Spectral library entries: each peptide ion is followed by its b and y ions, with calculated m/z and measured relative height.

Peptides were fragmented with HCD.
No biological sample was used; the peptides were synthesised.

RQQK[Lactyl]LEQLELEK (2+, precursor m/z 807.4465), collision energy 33
(147.113,53) [y1]; (276.155,43) [y2]; (389.239,32) [y3]; (413.226,9) [b3]; (428.238,11) [b6++]; (492.267,21) [b7++]; (518.282,12) [y4]; (548.809,26) [b8++];
(613.330,20) [b9++]; (613.342,20) [b4]; (631.366,7) [y5]; (726.426,29) [b5]; (759.425,7) [y6]; (855.468,47) [b6]; (983.527,58) [b7]; (1096.611,28) [b8];
(1225.654,100) [b9]; (1338.738,28) [b10]; (1467.780,30) [b11]

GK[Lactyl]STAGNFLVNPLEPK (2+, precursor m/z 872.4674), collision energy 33
(147.113,25) [y1]; (244.166,100) [y2]; (258.145,74) [b2]; (345.177,29) [b3]; (373.208,8) [y3]; (418.201,3) [b8++]; (517.262,6) [b5]; (583.345,98) [y5];
(697.388,56) [y6]; (796.456,28) [y7]; (835.394,4) [b8]; (909.540,35) [y8]; (1056.609,29) [y9]; (1170.652,13) [y10]; (1227.673,57) [y11]; (1298.710,30) [y12];
(1399.758,17) [y13]; (1486.790,35) [y14]

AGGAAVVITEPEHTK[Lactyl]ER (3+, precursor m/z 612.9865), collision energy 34
(129.066,10) [b2]; (175.119,20) [y1]; (186.087,37) [b3]; (257.124,40) [b4]; (328.162,30) [b5]; (371.696,9) [y5++]; (427.230,14) [b6]; (484.743,56) [y7++];
(549.265,8) [y8++]; (599.789,26) [y9++]; (605.325,11) [y4]; (656.331,30) [y10++]; (705.865,30) [y11++]; (742.384,17) [y5]; (755.399,5) [y12++]; (790.918,6) [y13++];
(826.436,4) [y14++]; (871.427,8) [y6]; (968.480,100) [y7]; (1097.522,13) [y8]; (1198.570,49) [y9]; (1311.654,15) [y10]; (1410.722,6) [y11]

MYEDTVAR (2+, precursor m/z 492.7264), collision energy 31
(175.119,28) [y1]; (246.156,7) [y2]; (295.111,20) [b2]; (345.224,3) [y3]; (424.154,2) [b3]; (446.272,28) [y4]; (561.299,50) [y5]; (690.342,100) [y6];
(739.297,1) [b6]; (853.405,62) [y7]

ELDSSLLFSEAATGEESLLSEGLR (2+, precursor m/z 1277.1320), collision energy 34
(175.119,100) [y1]; (243.134,21) [b2]; (345.224,53) [y3]; (358.161,29) [b3]; (561.299,83) [y5]; (645.309,46) [b6]; (674.383,42) [y6]; (874.499,35) [y8];
(1003.542,27) [y9]; (1189.606,97) [y11]; (1290.654,67) [y12]; (1361.691,72) [y13]; (1432.728,61) [y14]; (1648.802,80) [y16]; (1795.871,52) [y17]

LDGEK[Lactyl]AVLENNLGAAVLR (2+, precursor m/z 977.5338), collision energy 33
(175.119,19) [y1]; (229.118,6) [b2]; (286.140,7) [b3]; (288.203,8) [y2]; (387.271,6) [y3]; (415.182,6) [b4]; (458.309,7) [y4]; (529.346,4) [y5];
(586.367,19) [y6]; (615.298,4) [b5]; (670.388,2) [y13++]; (686.336,10) [b6]; (699.451,8) [y7]; (785.404,6) [b7]; (813.494,10) [y8]; (927.537,33) [y9];
(1027.531,1) [b9]; (1056.580,56) [y10]; (1169.664,100) [y11]; (1268.732,54) [y12]; (1339.769,60) [y13]; (1539.885,9) [y14]

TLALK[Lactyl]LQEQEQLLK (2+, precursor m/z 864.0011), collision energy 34
(147.113,100) [y1]; (215.139,62) [b2]; (260.197,81) [y2]; (286.176,52) [b3]; (373.281,6) [y3]; (399.260,7) [b4]; (501.340,7) [y4]; (599.376,3) [b5];
(613.835,5) [b10++]; (630.382,6) [y5]; (758.441,4) [y6]; (887.483,9) [y7]; (1015.542,9) [y8]; (1128.626,12) [y9]; (1226.663,6) [b10]

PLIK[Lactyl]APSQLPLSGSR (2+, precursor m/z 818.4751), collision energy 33
(175.119,7) [y1]; (211.144,56) [b2]; (319.172,4) [y3]; (324.228,16) [b3]; (406.204,3) [y4]; (519.289,2) [y5]; (521.288,3) [y10++]; (524.344,18) [b4];
(595.381,13) [b5]; (616.341,19) [y6]; (729.425,5) [y7]; (857.484,4) [y8]; (944.516,7) [y9]; (1041.569,100) [y10]; (1112.606,50) [y11]; (1312.722,29) [y12];
(1425.806,9) [y13]

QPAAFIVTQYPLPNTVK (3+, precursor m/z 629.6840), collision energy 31
(147.113,51) [y1]; (226.119,9) [b2]; (246.181,10) [y2]; (279.666,1) [y5++]; (297.156,12) [b3]; (368.193,11) [b4]; (384.734,15) [y7++]; (515.261,11) [b5];
(530.295,5) [y9++]; (558.325,91) [y5]; (628.345,32) [b6]; (686.895,1) [y12++]; (727.414,18) [b7]; (768.461,100) [y7]; (828.461,7) [b8]; (931.525,8) [y8];
(1059.583,7) [y9]; (1119.583,1) [b10]; (1160.631,5) [y10]; (1259.699,4) [y11]; (1329.720,1) [b12]

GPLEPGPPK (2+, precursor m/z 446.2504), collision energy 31
(147.113,42) [y1]; (155.081,80) [b2]; (244.166,10) [y2]; (268.166,27) [b3]; (341.218,28) [y3]; (369.213,14) [y7++]; (397.208,16) [b4]; (398.240,17) [y4];
(417.740,15) [y8++]; (495.293,100) [y5]; (551.282,3) [b6]; (624.335,22) [y6]; (737.419,36) [y7]

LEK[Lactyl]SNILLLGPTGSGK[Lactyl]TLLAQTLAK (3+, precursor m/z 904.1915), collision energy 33
(147.113,25) [y1]; (218.150,40) [y2]; (243.134,11) [b2]; (331.234,22) [y3]; (379.208,6) [b6++]; (432.282,44) [y4]; (435.750,13) [b7++]; (443.250,41) [b3];
(492.292,5) [b8++]; (530.282,8) [b4]; (560.340,37) [y5]; (631.377,83) [y6]; (644.325,26) [b5]; (744.461,65) [y7]; (757.409,76) [b6]; (779.446,66) [y15++];
(807.957,49) [y16++]; (857.545,49) [y8]; (864.499,11) [y17++]; (870.493,63) [b7]; (927.515,18) [b17++]; (958.593,100) [y9]; (983.577,47) [b8]; (1040.599,8) [b19++];
(1096.661,19) [b9]; (1153.683,7) [b10]; (1158.709,22) [y10]; (1215.731,47) [y11]; (1302.763,34) [y12]; (1359.784,45) [y13]; (1460.832,18) [y14]; (1557.885,34) [y15];
(1614.906,36) [y16]; (1727.990,4) [y17]

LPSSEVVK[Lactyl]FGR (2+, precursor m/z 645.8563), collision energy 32
(175.119,100) [y1]; (211.144,45) [b2]; (232.140,34) [y2]; (298.176,11) [b3]; (379.209,24) [y3]; (385.208,29) [b4]; (456.755,13) [b8++]; (497.272,2) [y8++];
(514.251,18) [b5]; (530.290,14) [b9++]; (540.788,3) [y9++]; (579.325,31) [y4]; (589.314,82) [y10++]; (678.393,39) [y5]; (712.388,1) [b7]; (777.462,53) [y6];
(906.504,11) [y7]; (912.504,1) [b8]; (993.536,44) [y8]; (1059.572,6) [b9]; (1080.568,72) [y9]; (1116.594,4) [b10]; (1177.621,17) [y10]